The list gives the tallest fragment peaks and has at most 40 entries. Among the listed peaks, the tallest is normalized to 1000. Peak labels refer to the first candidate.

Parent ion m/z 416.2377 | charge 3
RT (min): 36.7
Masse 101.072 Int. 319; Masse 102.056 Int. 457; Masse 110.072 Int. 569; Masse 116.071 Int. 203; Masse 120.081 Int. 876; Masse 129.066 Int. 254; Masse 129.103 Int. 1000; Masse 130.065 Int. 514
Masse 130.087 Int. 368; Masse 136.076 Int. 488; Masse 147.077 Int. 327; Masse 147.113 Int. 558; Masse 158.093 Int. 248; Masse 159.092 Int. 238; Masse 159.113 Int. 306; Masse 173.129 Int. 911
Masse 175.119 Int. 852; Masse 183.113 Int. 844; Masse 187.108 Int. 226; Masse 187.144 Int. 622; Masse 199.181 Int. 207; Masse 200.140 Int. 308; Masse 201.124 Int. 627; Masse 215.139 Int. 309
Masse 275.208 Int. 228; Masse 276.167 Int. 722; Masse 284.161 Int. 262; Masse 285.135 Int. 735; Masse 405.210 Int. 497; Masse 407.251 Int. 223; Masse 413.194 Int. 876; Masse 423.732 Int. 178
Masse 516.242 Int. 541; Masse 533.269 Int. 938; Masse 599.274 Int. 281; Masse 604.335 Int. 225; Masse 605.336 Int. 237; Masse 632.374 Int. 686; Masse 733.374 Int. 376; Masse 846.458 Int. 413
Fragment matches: {"y1 +K": 147.113, "y2 +K": 275.208, "y5 +EAE": 604.335, "y6 +E": 733.374, "y7 +L": 846.458, "y7^2": 423.732, "b2 +VS": 187.108, "y1-H2O": 129.103, "y1-NH3": 130.087, "a2": 159.113, "imm E": 102.056}
Peptide: VSTLLEEAEKK
Match confidence: very high, 99%
Molecular formula: C54H95N13O20
Matched intensity: 23%
Organism: Homo sapiens

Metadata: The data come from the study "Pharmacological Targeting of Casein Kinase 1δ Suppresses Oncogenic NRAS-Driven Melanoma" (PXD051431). The origin of the sample is Homo sapiens. The study asks how oncogenic NRAS Q61 mutants are stabilised in melanoma and identifies CK1δ and the deubiquitinase USP46 as regulators. Tandem affinity purification coupled to mass spectrometry was used to find interactors of FLAG-S-tagged NRAS Q61R and USP46, compared with an empty vector control, in melanoma cells. Sample conditions: strain: SK-MEL-103; material: cells; treatment: bait: FLAG-S-NRAS Q61R; extract: tandem affinity purification (anti-FLAG then S-protein). enzyme=trypsin. Spectra were recorded on Q Exactive using HCD fragmentation.